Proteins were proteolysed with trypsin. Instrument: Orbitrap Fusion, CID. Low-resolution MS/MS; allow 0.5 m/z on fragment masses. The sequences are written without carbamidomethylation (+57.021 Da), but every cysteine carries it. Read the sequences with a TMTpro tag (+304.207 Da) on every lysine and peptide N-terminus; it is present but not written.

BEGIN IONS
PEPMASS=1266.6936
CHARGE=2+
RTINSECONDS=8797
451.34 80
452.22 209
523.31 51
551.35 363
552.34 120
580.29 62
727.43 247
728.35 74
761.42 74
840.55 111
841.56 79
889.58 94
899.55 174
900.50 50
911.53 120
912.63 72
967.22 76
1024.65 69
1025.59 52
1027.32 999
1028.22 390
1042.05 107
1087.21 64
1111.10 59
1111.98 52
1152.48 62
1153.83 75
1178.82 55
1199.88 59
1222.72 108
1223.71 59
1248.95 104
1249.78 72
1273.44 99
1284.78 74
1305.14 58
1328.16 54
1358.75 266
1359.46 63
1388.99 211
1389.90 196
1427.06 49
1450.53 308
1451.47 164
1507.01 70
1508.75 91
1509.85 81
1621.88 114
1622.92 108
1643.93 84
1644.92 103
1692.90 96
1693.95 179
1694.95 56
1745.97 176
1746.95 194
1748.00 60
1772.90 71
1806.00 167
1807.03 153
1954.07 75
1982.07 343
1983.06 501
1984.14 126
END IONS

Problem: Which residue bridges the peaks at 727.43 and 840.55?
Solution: Gap 113.12: leucine or isoleucine (L/I), residue mass 113.08.

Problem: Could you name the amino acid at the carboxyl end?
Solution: Lysine, K.

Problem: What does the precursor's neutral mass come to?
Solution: 2531.373 Da, the result of (m/z minus 1.00728) times 2.

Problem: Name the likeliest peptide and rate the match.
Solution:
1. FVPIQTEEMELAIFEK	confident, 99%

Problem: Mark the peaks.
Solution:
  451.34 y(1)
  580.29 y(2)
  727.43 y(3)
  840.55 y(4)
  911.53 y(5)
  1024.65 y(6)
  1153.83 y(7)
  1284.78 y(8)
  1643.93 y(11)
  1982.07 y(14)
  452.22 b(1)
  551.35 b(2)
  761.42 b(4)
  889.58 b(5)
  1508.75 b(10)
  1621.88 b(11)
  1692.90 b(12)
  1806.00 b(13)
  523.31 a(2)
  552.34 b(2) iso1
  728.35 y(3) iso1
  912.63 y(5) iso1
  1025.59 y(6) iso1
  1509.85 b(10) iso1
  1622.92 b(11) iso1
  1644.92 y(11) iso1
  1807.03 b(13) iso1
  1983.06 y(14) iso1

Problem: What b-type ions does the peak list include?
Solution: b1, b2, b4, b5, b10, b11, b12 and b13.

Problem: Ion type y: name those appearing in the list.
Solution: y1, y2, y3, y4, y5, y6, y7, y8, y11 and y14.

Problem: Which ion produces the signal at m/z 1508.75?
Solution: The annotation at m/z 1508.75 is b(10), which stands for the first 10 residues (FVPIQTEEME), charge 1+.